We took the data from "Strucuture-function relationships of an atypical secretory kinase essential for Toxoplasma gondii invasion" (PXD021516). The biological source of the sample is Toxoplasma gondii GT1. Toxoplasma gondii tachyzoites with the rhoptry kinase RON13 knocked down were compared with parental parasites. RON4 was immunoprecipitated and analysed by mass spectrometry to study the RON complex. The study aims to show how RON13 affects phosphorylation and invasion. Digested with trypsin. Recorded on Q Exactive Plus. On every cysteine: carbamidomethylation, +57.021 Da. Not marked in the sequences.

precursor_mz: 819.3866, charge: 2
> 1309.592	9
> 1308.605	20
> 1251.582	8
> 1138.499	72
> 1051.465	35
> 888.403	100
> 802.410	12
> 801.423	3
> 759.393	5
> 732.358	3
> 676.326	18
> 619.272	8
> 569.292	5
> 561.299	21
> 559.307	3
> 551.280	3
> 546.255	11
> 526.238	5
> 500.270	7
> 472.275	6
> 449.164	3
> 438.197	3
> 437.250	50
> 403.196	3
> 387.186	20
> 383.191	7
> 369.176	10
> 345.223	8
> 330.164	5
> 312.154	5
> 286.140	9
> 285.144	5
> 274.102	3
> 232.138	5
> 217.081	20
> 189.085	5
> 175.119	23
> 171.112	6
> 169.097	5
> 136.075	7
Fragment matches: 175.119 = y(1), 232.138 = y(2), 345.223 = y(3), 561.299 = y(5), 676.326 = y(6), 888.403 = y(8), 1051.465 = y(9), 526.238 = y(9) 2+, 1138.499 = y(10), 1251.582 = y(11), 1308.605 = y(12), 217.081 = b(2), 330.164 = b(3), 387.186 = b(4), 500.270 = b(5), 312.154 = b(3)-H2O, 369.176 = b(4)-H2O, 569.292 = b(6)-H2O, 732.358 = b(7)-H2O, 189.085 = a(2), 472.275 = a(5), 171.112 = int. LG, 286.140 = int. DLG, 136.075 = immonium Y
What it could be:
1) TDLGLSYPDDSELGR, probability 99%
Modifications: none
Calculated mass: 1636.7580 Da
Mass error: +0.4 ppm
Share of listed intensity explained: 77%
Bonds covered: 11 of 14
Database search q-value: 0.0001